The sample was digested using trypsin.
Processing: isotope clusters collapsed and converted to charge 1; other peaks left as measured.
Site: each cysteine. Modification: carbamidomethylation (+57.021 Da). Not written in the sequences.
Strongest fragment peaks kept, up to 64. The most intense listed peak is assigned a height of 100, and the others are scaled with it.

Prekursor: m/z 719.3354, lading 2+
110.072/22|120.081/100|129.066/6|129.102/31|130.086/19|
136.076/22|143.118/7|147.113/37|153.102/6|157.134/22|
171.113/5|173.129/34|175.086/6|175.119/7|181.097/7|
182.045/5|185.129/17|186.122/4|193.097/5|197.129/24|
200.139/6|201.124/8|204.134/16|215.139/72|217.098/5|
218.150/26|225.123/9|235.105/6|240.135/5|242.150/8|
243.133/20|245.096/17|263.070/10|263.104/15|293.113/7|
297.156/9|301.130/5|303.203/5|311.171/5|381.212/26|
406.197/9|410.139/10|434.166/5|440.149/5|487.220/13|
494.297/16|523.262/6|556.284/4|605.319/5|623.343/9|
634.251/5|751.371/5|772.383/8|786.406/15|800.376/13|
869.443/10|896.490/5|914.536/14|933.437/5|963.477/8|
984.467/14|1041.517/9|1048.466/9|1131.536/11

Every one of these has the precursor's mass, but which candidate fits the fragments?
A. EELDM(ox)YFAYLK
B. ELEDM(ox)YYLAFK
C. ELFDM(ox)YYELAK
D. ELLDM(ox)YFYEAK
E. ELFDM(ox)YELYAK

E, i.e. ELFDM(ox)YELYAK. Number of matched b and y ions: 3 for A, 3 for B, 7 for C, 3 for D and 9 for E.

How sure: very high
Fragment ions: 147.113 y1, 218.150 y2, 381.212 y3, 494.297 y4, 623.343 y5, 786.406 y6, 933.437 y7, 1048.466 y8, 243.133 b2, 129.102 y1-18, 130.086 y1-17, 200.139 y2-18, 201.124 y2-17, 869.443 y7-64, 984.467 y8-64, 1131.536 y9-64, 225.123 b2-18, 487.220 b4-18, 634.251 b5-18, 215.139 a2, 263.070 int. DM(ox), 263.104 int. FD, 293.113 int. YE, 406.197 int. YEL, 410.139 int. FDM(ox), 440.149 int. M(ox)YE, 120.081 imm(F), 136.076 imm(Y)